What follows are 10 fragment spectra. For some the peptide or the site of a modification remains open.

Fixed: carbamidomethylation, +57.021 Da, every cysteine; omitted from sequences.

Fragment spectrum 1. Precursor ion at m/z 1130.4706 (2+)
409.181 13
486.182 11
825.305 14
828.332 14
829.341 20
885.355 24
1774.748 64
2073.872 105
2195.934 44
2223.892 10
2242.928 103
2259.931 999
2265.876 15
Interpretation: GEP[Oxidation]GEP[Oxidation]GTAGPP[Oxidation]GPSVGDEDSM[Oxidation]R
Estimated probability: 35%
Close rivals: none close
Assignments:
- 409.181: y3
- 825.305: y7
- 1774.748: y18
- 2073.872: y21
- 486.182: b5
- 828.332: b9
- 885.355: b10
- 2259.931: prec

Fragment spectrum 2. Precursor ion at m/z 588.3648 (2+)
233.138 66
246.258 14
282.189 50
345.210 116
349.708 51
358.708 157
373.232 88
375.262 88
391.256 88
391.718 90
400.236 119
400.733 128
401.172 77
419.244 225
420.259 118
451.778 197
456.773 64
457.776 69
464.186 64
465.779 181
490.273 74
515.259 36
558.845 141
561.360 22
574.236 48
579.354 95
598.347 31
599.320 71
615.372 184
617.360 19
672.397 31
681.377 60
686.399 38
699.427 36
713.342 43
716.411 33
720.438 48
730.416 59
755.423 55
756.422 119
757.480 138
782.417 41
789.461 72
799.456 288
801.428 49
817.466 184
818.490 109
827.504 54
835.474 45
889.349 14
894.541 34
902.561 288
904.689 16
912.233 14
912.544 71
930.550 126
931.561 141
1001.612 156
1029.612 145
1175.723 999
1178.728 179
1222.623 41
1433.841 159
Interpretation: [Delta:H(2)C(2)]-RVHPVTTLVK
Estimated probability: 70%
Close rivals: none close
Assignments:
- 561.360: y5
- 757.480: y7
- 894.541: y8
- 282.189: b2
- 419.244: b3
- 615.372: b5
- 716.411: b6
- 358.708: b6^2
- 817.466: b7
- 930.550: b8
- 465.779: b8^2
- 1029.612: b9
- 598.347: b5-17
- 349.708: b6-18^2
- 799.456: b7-18
- 400.236: b7-18^2
- 912.544: b8-18
- 456.773: b8-18^2
- 391.256: a3
- 902.561: a8
- 579.354: prec-18^2
- 1175.723: prec
- 931.561: b8 M+1

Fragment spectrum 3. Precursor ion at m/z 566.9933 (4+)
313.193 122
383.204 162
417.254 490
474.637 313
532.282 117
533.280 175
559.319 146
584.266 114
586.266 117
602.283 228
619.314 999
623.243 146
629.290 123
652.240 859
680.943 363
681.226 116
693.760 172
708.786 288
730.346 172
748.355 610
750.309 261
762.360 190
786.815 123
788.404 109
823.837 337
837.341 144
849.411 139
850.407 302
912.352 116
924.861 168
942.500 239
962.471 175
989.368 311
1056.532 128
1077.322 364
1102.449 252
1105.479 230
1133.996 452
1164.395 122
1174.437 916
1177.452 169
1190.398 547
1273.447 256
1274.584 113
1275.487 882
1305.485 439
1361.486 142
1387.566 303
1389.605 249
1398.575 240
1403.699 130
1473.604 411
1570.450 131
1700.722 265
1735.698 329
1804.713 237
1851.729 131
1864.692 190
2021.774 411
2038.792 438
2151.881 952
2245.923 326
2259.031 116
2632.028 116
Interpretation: LLSESPFSCDELTESDNKR with a calcium ion in place of two protons (+37.947 Da); the site is not settled
Estimated probability: 90%
Close rivals: none close
Assignments:
- 417.254: y3
- 532.282: y4
- 619.314: y5
- 748.355: y6
- 849.411: y7
- 1735.698: y14
- 2038.792: y17
- 2151.881: y18
- 1174.437: b10
- 602.283: y5-17
- 730.346: y6-18
- 693.760: y11-18^2
- 1804.713: y15-18
- 2021.774: y17-17
- 1398.575: b12-18

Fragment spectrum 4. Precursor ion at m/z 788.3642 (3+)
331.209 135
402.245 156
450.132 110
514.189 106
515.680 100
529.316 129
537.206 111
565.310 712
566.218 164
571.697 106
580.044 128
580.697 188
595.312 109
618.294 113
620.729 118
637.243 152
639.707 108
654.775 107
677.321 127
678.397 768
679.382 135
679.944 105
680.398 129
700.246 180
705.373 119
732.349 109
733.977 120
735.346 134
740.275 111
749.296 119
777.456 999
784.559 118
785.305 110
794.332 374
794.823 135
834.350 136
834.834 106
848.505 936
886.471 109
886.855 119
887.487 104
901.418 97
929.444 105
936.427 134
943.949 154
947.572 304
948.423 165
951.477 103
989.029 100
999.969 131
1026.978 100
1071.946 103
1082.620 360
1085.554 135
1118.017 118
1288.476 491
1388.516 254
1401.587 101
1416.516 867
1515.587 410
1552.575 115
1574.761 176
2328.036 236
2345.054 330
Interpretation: QGQYSPM[Oxidation]AIEEQVAVIYAGVR with a calcium ion in place of two protons (+37.947 Da); the site is not settled
Estimated probability: 75%
Close rivals: QGQYSP[Oxidation]MAIEEQVAVIYAGVR plus a calcium ion in place of two protons (+37.947 Da), site not determined [15%]
Assignments for the leading candidate:
- 331.209: y3
- 402.245: y4
- 565.310: y5
- 678.397: y6
- 777.456: y7
- 848.505: y8
- 947.572: y9
- 943.949: y17^2
- 1118.017: y20^2
- 1288.476: b11
- 1416.516: b12
- 1515.587: b13
- 677.321: y12-18^2

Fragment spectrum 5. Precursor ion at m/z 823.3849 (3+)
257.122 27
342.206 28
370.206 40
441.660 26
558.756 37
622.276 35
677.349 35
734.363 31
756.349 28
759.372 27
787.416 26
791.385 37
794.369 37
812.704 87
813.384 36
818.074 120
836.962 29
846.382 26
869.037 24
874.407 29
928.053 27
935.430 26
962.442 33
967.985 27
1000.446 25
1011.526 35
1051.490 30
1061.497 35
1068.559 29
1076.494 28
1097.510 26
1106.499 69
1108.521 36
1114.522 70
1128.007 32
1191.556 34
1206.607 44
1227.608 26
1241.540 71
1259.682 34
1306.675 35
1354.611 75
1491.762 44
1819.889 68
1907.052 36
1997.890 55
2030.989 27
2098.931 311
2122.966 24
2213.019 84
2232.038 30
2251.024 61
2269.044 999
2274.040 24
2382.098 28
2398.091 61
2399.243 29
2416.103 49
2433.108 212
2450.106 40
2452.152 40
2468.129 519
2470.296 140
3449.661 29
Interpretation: AQGLTEEDIVFLPQPDKCIQE with a potassium ion in place of a proton (+37.956 Da); the site is not settled
Estimated probability: 40%
Close rivals: none close
Assignments:
- 1114.522: y9
- 1227.608: y10
- 1997.890: y16
- 2098.931: y17
- 1106.499: y18^2
- 2269.044: y19
- 257.122: b3
- 370.206: b4
- 1241.540: b11
- 1354.611: b12
- 1000.446: y8-17
- 1097.510: y9-17
- 2251.024: y19-18
- 2468.129: prec

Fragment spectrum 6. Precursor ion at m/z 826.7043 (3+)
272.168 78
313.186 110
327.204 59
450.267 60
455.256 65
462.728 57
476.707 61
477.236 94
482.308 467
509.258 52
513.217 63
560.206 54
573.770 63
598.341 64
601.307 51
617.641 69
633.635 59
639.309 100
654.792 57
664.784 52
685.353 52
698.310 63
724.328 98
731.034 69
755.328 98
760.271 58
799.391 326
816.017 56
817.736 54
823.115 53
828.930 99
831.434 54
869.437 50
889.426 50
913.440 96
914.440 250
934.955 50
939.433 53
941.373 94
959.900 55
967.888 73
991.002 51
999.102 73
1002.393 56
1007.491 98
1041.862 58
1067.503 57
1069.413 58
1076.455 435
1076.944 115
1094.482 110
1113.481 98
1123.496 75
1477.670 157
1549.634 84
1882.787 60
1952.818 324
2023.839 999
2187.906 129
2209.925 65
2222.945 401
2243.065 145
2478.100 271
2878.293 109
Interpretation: AALAQAADCEVEQWNSDDPIPR with a sodium ion in place of a proton (+21.982 Da); the site is not settled
Estimated probability: 40%
Close rivals: none close
Assignments:
- 272.168: y2
- 482.308: y4
- 799.391: y7
- 913.440: y8
- 1477.670: y12
- 941.373: y15^2
- 1952.818: y16
- 2023.839: y17
- 1076.455: y18^2
- 2222.945: y19
- 327.204: b4
- 455.256: b5
- 967.888: y16-18^2
- 2478.100: prec
- 313.186: LAQ internal

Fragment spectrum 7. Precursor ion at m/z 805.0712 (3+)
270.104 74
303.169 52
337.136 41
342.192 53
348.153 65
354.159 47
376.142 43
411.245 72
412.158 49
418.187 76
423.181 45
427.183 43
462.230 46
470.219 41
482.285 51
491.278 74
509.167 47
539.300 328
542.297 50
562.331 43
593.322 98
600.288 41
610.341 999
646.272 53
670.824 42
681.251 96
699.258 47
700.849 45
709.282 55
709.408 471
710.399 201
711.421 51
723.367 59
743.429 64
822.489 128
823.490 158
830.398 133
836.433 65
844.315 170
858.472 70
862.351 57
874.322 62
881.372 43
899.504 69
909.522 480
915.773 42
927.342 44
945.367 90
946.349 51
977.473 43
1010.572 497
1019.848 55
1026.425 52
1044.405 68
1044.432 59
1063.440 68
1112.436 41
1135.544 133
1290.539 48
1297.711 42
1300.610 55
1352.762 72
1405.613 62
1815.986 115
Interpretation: ATDYM[Oxidation]TYTVIDITSLVAGAVHR
Estimated probability: 99%
Close rivals: none close
Monoisotopic mass: 2412.1995 Da; Precursor mass error: -3.2 ppm; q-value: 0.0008
Assignments:
- 411.245: y3
- 482.285: y4
- 539.300: y5
- 610.341: y6
- 709.408: y7
- 822.489: y8
- 909.522: y9
- 1010.572: y10
- 562.331: y11^2
- 1815.986: y17
- 699.258: b6
- 1290.539: b11
- 593.322: y6-17
- 899.504: y17-18^2
- 270.104: b3-18
- 681.251: b6-18
- 844.315: b7-18
- 945.367: b8-18
- 1044.432: b9-18

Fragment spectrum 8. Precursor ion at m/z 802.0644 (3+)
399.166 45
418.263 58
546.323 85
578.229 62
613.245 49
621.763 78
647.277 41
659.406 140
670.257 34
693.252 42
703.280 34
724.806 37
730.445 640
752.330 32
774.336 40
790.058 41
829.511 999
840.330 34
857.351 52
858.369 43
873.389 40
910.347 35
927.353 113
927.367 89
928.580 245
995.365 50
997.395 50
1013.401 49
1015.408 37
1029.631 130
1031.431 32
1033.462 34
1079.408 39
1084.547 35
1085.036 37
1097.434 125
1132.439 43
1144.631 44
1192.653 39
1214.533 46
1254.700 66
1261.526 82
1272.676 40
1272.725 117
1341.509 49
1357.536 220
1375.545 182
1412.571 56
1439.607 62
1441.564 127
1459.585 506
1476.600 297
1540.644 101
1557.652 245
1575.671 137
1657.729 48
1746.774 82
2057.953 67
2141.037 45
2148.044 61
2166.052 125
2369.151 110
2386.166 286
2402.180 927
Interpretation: QQN[Deamidated]SHGGFSSTQDTVVALQALSK
Estimated probability: 75%
Close rivals: QQ[Deamidated]NSHGGFSSTQDTVVALQALSK [15%]
Assignments for the leading candidate:
- 418.263: y4
- 546.323: y5
- 659.406: y6
- 730.445: y7
- 829.511: y8
- 928.580: y9
- 1029.631: y10
- 1272.725: y12
- 2148.044: y21
- 857.351: b8
- 1031.431: b10
- 1375.545: b13
- 1476.600: b14
- 1575.671: b15
- 873.389: b17^2
- 2057.953: b20
- 1254.700: y12-18
- 578.229: b5-18
- 693.252: b7-17
- 840.330: b8-17
- 927.353: b9-17
- 1013.401: b10-18
- 621.763: b12-18^2
- 1357.536: b13-18
- 1459.585: b14-17
- 1557.652: b15-18
- 1657.729: b16-17

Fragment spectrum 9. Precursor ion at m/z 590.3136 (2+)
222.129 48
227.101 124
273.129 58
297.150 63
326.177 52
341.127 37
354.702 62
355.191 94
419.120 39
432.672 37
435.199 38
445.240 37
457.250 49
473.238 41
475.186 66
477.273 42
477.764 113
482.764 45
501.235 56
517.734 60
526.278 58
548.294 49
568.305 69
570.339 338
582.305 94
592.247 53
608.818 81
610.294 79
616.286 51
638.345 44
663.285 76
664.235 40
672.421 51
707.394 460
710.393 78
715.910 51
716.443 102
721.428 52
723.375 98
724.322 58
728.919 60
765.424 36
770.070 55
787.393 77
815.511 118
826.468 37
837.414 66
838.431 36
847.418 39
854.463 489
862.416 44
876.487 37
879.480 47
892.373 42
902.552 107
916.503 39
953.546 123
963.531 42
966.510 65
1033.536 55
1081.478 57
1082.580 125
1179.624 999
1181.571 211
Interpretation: PEVFHLNPAR
Estimated probability: 99%
Close rivals: none close
Monoisotopic mass: 1178.6196 Da; Precursor mass error: -5.9 ppm; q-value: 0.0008
Assignments:
- 457.250: y4
- 570.339: y5
- 707.394: y6
- 854.463: y7
- 953.546: y8
- 477.273: y8^2
- 1082.580: y9
- 227.101: b2
- 326.177: b3
- 473.238: b4
- 610.294: b5
- 723.375: b6
- 837.414: b7
- 445.240: a4
- 582.305: a5
- 1179.624: prec

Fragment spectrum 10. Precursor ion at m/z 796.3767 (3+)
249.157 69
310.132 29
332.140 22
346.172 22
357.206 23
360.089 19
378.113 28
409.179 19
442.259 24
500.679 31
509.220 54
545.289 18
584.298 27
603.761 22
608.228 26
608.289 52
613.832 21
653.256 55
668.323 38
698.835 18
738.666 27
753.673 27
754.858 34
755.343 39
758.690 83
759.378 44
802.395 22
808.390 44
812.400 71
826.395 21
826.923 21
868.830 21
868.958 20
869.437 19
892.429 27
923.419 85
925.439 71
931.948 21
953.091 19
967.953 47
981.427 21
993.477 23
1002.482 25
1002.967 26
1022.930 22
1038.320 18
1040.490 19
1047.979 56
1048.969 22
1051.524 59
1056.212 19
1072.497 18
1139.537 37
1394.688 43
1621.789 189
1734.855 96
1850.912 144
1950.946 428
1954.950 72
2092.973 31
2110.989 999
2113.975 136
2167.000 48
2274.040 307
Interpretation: IYCTDLLNN[Deamidated]DLKDSIVCAMK
Estimated probability: 65%
Close rivals: IYCTDLLN[Deamidated]NDLKDSIVCAMK [30%]
Assignments for the leading candidate:
- 509.220: y4
- 608.289: y5
- 808.390: y7
- 923.419: y8
- 1051.524: y9
- 1394.688: y12
- 754.858: y13^2
- 1621.789: y14
- 1734.855: y15
- 925.439: y16^2
- 1950.946: y17
- 2110.989: y18
- 2274.040: y19
- 758.690: y19^3
- 653.256: b5
- 993.477: b8
- 802.395: y14-18^2
- 2092.973: b18-17
- 249.157: a2

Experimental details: The sample analysed here came from Mus musculus. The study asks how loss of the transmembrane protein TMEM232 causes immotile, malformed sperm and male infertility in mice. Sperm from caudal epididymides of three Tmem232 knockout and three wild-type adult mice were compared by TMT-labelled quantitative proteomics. Enzyme: trypsin. Instrument | timsTOF Pro. The software merged each recognised isotope cluster into one peak at charge 1.